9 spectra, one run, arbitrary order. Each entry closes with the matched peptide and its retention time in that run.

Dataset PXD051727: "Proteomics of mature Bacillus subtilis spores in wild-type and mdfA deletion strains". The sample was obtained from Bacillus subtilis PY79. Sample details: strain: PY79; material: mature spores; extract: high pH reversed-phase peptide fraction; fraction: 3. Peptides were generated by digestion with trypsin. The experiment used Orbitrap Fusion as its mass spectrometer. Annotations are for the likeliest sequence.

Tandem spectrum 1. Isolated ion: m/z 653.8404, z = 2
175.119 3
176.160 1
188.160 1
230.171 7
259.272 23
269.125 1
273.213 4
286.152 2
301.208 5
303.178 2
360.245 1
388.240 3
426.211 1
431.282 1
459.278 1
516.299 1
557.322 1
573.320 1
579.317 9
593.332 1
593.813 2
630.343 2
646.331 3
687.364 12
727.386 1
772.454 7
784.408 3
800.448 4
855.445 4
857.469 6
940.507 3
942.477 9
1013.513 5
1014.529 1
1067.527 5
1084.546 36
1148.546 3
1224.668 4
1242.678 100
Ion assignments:
175.119: y1+
230.171: cleaved tag
273.213: a1+
286.152: y2-NH3+
301.208: b1+
303.178: y2+
360.245: a2+
388.240: b2+
431.282: a3+
459.278: b3+
516.299: b4+
573.320: b5+
630.343: b6+
687.364: b7+
727.386: y8-CH4SO+
772.454: a8+
784.408: y9-CH4SO+
800.448: b8+
855.445: y10-CH4SO+
857.469: b9+
940.507: b10-CH4SO+
942.477: y11-CH4SO+
Sequence: (+229.16)-ASAGGGGIGM(+15.99)QR
Reliability: 99%
Other contenders: none close
Eluted at 15.6 min

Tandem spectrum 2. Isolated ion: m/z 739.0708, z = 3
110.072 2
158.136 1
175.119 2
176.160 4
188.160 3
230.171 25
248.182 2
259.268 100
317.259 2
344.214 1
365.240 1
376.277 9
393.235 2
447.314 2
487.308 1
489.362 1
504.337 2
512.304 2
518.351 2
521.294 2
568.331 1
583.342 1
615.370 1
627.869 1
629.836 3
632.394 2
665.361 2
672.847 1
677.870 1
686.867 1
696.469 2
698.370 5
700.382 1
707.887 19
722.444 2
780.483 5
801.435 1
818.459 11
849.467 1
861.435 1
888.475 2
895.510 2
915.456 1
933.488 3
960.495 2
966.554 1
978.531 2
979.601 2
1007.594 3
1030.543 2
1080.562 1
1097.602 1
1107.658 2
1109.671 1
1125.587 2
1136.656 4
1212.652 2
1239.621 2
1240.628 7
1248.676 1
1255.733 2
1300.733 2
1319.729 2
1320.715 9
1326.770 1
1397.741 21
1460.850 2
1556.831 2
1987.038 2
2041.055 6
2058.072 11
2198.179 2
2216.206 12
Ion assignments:
230.171: cleaved tag
365.240: a1+
376.277: y1+
393.235: b1+
487.308: y2-NH3+
504.337: y2+
521.294: b2+
568.331: b5++
615.370: y3-NH3+
632.394: y3+
801.435: y5-NH3+
818.459: y5+
933.488: y6+
979.601: a4+
1007.594: b4+
1080.562: y7+
1397.741: b7+
Sequence: (+229.16)-YQK(+229.16)EQFDGEQQK(+229.16)
Reliability: 99%
Other contenders: none close
Eluted at 36.0 min

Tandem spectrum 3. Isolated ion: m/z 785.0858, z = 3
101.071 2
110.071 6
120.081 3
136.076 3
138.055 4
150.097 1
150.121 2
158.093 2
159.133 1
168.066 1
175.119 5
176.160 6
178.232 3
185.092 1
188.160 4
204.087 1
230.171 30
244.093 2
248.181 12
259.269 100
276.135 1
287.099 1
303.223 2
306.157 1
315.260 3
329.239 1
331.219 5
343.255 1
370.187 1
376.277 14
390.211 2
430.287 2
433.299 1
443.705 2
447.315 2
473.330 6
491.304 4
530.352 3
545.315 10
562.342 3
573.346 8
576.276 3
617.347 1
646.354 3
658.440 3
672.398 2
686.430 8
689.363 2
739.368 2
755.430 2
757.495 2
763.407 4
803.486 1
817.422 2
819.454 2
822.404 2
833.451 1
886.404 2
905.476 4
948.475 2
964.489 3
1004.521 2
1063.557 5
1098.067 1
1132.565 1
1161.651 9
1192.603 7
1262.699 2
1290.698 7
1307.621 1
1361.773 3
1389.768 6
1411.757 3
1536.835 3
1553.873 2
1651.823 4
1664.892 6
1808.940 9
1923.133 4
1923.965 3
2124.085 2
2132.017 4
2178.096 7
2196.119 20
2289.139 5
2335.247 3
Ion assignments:
101.071: Q immonium
120.081: F immonium
158.093: y1-NH3+
175.119: y1+
230.171: cleaved tag
303.223: a1+
331.219: b1+
390.211: y3+
430.287: b2+
545.315: b3+
576.276: y5+
617.347: internal-DGSK(+229.16)
689.363: b5+
817.422: y7+
964.489: y8+
1063.557: y9+
1161.651: b7+
1192.603: y10+
1262.699: a8+
1290.698: b8+
1307.621: y11+
1361.773: a9+
1389.768: b9+
1536.835: b10+
1664.892: b11+
1808.940: y14+
1923.965: y15+
Sequence: (+229.16)-TVDGSK(+229.16)DEVFQIGEQSR
Reliability: 99%
Other contenders: none close
Eluted at 59.5 min

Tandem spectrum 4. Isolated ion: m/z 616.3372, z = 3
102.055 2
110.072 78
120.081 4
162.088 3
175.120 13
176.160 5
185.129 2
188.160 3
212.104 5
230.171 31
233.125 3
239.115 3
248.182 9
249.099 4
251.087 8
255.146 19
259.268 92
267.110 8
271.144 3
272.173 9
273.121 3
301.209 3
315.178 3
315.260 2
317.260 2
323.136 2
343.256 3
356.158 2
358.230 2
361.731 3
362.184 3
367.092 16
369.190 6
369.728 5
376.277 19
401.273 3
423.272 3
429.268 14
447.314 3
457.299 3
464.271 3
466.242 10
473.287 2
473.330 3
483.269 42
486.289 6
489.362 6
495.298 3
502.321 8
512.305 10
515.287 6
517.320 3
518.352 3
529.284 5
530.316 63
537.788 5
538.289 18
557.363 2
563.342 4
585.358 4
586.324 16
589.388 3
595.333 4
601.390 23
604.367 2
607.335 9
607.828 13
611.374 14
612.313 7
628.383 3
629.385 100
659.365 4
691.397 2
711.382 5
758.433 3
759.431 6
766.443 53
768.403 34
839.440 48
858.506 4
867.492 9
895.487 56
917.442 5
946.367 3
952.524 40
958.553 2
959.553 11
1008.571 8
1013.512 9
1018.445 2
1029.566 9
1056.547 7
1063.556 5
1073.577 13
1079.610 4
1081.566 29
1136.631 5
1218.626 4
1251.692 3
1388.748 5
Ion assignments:
102.055: E immonium
110.072: H immonium
175.120: y1+
185.129: internal-LA
212.104: internal-PN
230.171: cleaved tag
239.115: internal-HE-CO
249.099: internal-HE-H2O
255.146: y2-NH3+
267.110: internal-HE
272.173: y2+
301.209: b1+
358.230: b2+
369.190: y3-NH3+
401.273: a3+
429.268: b3+
466.242: y4-NH3+
483.269: y4+
502.321: a4+
512.305: b4-H2O+
530.316: b4+
601.390: a5+
611.374: b5-H2O+
612.313: y5+
629.385: b5+
711.382: y6+
766.443: b6+
768.403: y7+
839.440: y8+
867.492: a7+
895.487: b7+
952.524: y9+
1008.571: b8+
1063.556: y10-H2O+
1079.610: b9+
1081.566: y10+
1136.631: b10+
1218.626: y11+
Sequence: (+229.16)-AGATVHELAGVEPNPR
Reliability: 99%
Other contenders: none close
Eluted at 42.1 min

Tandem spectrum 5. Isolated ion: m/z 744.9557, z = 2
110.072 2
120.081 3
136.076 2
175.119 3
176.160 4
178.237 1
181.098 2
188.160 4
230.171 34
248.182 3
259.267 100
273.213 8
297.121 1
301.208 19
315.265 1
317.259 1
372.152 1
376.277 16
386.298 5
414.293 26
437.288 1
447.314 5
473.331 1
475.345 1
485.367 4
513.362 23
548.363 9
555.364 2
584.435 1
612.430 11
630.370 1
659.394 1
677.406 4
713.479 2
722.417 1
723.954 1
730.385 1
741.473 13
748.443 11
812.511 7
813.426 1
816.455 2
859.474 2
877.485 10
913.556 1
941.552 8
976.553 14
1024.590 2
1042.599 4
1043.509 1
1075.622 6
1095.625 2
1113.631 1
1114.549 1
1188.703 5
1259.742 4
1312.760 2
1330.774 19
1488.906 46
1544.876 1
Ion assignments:
230.171: cleaved tag
273.213: a1+
301.208: b1+
376.277: y1+
386.298: a2+
414.293: b2+
447.314: y2+
485.367: a3+
513.362: b3+
548.363: y3+
584.435: a4+
612.430: b4+
659.394: y4-H2O+
677.406: y4+
713.479: a5+
741.473: b5+
748.443: y5+
812.511: b6+
859.474: y6-H2O+
877.485: y6+
913.556: a7+
941.552: b7+
976.553: y7+
1024.590: b8-H2O+
1042.599: b8+
1075.622: y8+
1095.625: b9-H2O+
1113.631: b9+
1188.703: y9+
1488.906: precursor+
Sequence: (+229.16)-ALVVEAETAK(+229.16)
Reliability: 99%
Other contenders: none close
Eluted at 54.2 min

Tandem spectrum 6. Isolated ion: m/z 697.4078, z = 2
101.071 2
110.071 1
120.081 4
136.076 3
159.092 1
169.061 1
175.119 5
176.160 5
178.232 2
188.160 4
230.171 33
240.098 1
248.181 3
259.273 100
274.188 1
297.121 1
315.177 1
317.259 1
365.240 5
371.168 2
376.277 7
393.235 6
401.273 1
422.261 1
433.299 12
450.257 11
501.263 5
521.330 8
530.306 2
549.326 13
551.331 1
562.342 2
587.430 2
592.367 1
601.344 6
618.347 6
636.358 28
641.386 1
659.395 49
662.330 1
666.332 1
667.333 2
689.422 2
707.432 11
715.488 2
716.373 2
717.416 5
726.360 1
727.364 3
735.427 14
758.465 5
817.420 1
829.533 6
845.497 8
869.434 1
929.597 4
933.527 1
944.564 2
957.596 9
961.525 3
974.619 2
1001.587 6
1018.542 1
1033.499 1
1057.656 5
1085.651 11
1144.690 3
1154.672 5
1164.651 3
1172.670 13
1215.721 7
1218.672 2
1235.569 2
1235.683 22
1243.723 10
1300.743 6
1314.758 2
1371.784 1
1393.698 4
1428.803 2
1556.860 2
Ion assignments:
136.076: Y immonium
230.171: cleaved tag
365.240: a1+
376.277: y1+
393.235: b1+
422.261: a2+
433.299: y2+
450.257: b2+
521.330: a3+
549.326: b3+
562.342: y3+
618.347: b4-H2O+
636.358: b4+
641.386: y4-H2O+
659.395: y4+
707.432: a5+
717.416: b5-H2O+
735.427: b5+
758.465: y5+
845.497: y6+
933.527: a7+
944.564: y7+
961.525: b7+
1001.587: y8+
1018.542: b8+
Sequence: (+229.16)-YGVSVPEGK(+229.16)
Reliability: 99%
Other contenders: none close
Eluted at 45.8 min

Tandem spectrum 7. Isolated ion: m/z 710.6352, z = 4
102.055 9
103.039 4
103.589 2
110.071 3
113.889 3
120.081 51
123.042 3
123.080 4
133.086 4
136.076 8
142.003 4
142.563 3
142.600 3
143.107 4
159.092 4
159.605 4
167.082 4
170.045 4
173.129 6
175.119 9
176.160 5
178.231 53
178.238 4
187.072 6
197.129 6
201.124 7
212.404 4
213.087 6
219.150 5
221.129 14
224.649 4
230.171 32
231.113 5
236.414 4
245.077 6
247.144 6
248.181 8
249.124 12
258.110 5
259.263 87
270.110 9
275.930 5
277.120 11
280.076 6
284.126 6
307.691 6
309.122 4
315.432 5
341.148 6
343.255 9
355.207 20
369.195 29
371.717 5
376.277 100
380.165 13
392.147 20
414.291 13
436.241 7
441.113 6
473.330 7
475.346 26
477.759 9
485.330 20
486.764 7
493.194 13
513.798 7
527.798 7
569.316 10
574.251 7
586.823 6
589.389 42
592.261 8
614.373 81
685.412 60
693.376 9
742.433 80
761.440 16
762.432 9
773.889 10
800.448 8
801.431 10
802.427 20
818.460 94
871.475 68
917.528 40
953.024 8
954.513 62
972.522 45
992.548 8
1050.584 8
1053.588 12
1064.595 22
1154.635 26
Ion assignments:
102.055: E immonium
120.081: F immonium
173.129: internal-TV-CO
187.072: internal-GE
201.124: internal-TV
219.150: internal-FV-CO
221.129: internal-TF-CO
230.171: cleaved tag
231.113: internal-TF-H2O
245.077: internal-ED
247.144: internal-FV
249.124: internal-TF
258.110: internal-EAG
277.120: internal-FE
343.255: b1+
376.277: y1+
392.147: internal-FED
414.291: b2+
475.346: y2+
485.330: b3+
493.194: internal-TFED
589.389: y3+
614.373: b4+
685.412: b5+
742.433: b6+
761.440: y5+
800.448: y6-H2O+
801.431: y6-NH3+
818.460: y6+
871.475: b7+
917.528: y7+
954.513: b8-H2O+
972.522: b8+
1053.588: b9-H2O+
1064.595: y8+
1154.635: b10-H2O+
Sequence: (+229.16)-LAAEAGETVTFEDVLFVGGDNVK(+229.16)
Reliability: 99%
Other contenders: none close
Eluted at 115.3 min

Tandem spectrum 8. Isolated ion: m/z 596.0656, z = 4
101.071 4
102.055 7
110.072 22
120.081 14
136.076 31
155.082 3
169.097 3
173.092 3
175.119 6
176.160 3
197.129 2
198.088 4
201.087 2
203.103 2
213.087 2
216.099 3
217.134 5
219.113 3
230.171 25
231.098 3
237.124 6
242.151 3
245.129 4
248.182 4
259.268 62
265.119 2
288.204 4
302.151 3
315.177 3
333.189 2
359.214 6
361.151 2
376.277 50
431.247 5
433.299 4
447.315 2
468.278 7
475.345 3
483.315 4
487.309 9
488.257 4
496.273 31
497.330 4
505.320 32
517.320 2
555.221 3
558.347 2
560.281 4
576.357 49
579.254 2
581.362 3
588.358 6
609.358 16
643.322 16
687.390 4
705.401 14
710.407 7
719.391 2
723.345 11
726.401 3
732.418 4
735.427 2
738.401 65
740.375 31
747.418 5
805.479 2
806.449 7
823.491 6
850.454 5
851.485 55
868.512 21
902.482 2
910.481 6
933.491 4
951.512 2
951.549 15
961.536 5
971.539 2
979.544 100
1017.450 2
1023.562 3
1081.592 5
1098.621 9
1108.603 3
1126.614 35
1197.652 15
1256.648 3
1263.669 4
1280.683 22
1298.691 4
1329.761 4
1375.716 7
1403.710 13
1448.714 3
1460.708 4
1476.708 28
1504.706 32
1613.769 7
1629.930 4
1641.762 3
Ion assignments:
101.071: Q immonium
102.055: E immonium
110.072: H immonium
120.081: F immonium
136.076: Y immonium
155.082: internal-AT-H2O
173.092: internal-AT
198.088: internal-NT-H2O
201.087: internal-EA
203.103: internal-TE-CO
213.087: internal-TE-H2O
216.099: internal-NT
219.113: internal-FA
230.171: cleaved tag
231.098: internal-TE
237.124: internal-TY-CO
242.151: internal-LQ
265.119: internal-TY
359.214: b1+
376.277: y1+
468.278: a2+
487.309: y2-H2O+
496.273: b2+
505.320: y2+
558.347: y3-H2O+
576.357: y3+
581.362: a3+
609.358: b3+
687.390: y4-H2O+
705.401: y4+
710.407: a4+
738.401: b4+
806.449: y5+
823.491: a5+
851.485: b5+
902.482: y6-H2O+
951.549: a6+
961.536: b6-H2O+
979.544: b6+
1098.621: a7+
1108.603: b7-H2O+
1126.614: b7+
1197.652: b8+
1280.683: b9-H2O+
1298.691: b9+
Sequence: (+229.16)-EHIELQFATYNTEAEK(+229.16)
Reliability: 99%
Other contenders: none close
Eluted at 72.0 min

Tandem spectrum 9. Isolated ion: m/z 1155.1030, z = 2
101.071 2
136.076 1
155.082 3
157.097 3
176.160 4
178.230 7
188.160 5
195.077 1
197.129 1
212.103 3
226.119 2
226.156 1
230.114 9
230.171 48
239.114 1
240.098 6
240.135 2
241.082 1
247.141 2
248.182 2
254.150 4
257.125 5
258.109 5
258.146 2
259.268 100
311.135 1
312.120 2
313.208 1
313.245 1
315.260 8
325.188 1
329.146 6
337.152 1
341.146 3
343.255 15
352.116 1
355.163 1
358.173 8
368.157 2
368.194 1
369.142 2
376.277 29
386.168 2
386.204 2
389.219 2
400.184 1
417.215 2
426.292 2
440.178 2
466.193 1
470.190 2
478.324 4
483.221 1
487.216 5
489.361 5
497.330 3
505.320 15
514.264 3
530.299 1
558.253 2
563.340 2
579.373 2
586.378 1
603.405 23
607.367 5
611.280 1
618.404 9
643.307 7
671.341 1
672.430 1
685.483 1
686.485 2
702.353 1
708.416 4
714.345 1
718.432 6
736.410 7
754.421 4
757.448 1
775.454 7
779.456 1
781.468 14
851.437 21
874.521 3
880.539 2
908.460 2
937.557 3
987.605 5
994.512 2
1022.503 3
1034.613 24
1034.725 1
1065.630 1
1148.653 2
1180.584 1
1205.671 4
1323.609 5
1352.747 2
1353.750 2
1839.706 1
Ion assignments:
136.076: Y immonium
230.171: cleaved tag
315.260: a1+
343.255: b1+
376.277: y1+
478.324: a2+
489.361: y2+
514.264: internal-WDLV
579.373: a3+
586.378: y3-NH3+
603.405: y3+
607.367: b3+
708.416: a4+
736.410: b4+
757.448: y5-NH3+
851.437: b5+
908.460: b6+
994.512: a7+
1022.503: b7+
1323.609: b9+
Sequence: (+229.16)-LYTEDGNWDLVGNNLK(+229.16)
Reliability: 90%
Other contenders: none close
Eluted at 87.5 min